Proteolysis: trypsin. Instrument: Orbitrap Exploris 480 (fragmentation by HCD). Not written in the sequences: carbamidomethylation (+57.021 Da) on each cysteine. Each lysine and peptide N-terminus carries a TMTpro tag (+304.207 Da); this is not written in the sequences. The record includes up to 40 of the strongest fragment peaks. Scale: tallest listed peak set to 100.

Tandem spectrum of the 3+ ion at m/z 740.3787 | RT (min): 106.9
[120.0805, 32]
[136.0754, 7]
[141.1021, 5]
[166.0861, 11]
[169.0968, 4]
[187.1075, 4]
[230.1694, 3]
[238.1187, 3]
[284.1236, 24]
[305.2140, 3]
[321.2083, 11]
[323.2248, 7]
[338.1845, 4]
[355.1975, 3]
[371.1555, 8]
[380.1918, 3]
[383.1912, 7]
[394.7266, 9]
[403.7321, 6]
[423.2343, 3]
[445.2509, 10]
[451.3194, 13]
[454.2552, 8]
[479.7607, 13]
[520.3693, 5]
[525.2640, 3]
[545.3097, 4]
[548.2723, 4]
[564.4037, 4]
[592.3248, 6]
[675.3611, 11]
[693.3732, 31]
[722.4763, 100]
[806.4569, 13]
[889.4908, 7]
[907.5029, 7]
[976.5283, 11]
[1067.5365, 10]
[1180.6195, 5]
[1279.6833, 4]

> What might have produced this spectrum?
ESATITCLVTGFSPADVF (0.99)

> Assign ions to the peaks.
166.0861: y1
548.2723: y5
592.3248: b3
693.3732: b4
806.4569: b5
907.5029: b6
1067.5365: b7
1180.6195: b8
1279.6833: b9
675.3611: b4-H2O
889.4908: b6-H2O
284.1236: int(PAD)
371.1555: int(SPAD)
383.1912: int(PADV)
120.0805: imm(F)
305.2140: whole tag

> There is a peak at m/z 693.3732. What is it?
The annotation at m/z 693.3732 is b4, which stands for the first 4 residues (ESAT), charge 1+.